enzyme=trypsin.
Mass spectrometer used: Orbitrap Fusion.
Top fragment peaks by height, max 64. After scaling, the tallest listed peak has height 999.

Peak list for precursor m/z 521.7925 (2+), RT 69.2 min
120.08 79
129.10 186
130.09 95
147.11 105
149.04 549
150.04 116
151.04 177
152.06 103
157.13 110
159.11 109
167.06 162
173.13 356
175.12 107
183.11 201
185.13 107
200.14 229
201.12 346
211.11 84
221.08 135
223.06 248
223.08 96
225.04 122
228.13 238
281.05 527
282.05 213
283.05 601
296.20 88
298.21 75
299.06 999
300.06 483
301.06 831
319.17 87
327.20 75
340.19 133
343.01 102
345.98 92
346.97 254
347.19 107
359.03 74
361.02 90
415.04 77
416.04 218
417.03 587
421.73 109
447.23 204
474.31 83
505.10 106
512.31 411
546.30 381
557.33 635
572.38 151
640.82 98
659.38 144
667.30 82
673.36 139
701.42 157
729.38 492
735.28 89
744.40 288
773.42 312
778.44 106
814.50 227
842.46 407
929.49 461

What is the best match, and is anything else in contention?
1. ISLGDPIEAK (prob. 99%)

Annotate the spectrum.
129.10 -> y1-H2O, 130.09 -> y1-NH3, 147.11 -> y1, 173.13 -> a2, 183.11 -> b2-H2O, 200.14 -> y2-H2O, 201.12 -> b2, 296.20 -> b3-H2O, 340.19 -> internal PIE, 347.19 -> y3, 421.73 -> y8²⁺, 557.33 -> y5, 729.38 -> y7, 842.46 -> y8, 929.49 -> y9
Probable second peptide in the scan: GVLNIVQGSR (2+, m/z 521.80): 175.12 -> y1, 319.17 -> y3, 447.23 -> y4, 546.30 -> y5, 659.38 -> y6, 773.42 -> y7